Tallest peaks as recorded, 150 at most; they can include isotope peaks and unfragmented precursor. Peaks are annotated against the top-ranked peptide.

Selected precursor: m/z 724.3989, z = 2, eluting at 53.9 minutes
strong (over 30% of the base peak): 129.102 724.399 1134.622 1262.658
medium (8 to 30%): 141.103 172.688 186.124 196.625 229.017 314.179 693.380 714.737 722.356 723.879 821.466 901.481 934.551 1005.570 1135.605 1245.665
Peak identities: 186.124 -> b1, 314.179 -> b2, 724.399 -> precursor^2, 821.466 -> y7, 934.551 -> y8, 1005.570 -> y9, 1134.622 -> y10, 1245.665 -> b10, 1262.658 -> y11
What it could be:
1. [Carbamidomethyl]-KQEALVARYEAL [55%]
2. K[Carbamidomethyl]QEALVARYEAL [35%]
Localization is not certain.
Taxon: Homo sapiens

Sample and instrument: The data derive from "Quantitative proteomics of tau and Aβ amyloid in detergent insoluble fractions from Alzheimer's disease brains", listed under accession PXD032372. The sample analysed here came from Homo sapiens. The sample: material: frontal cortex; clinical group: Alzheimer's disease. The enzyme used for digestion was Lys-N. MS2 spectra: HCD, acquired on Orbitrap Eclipse.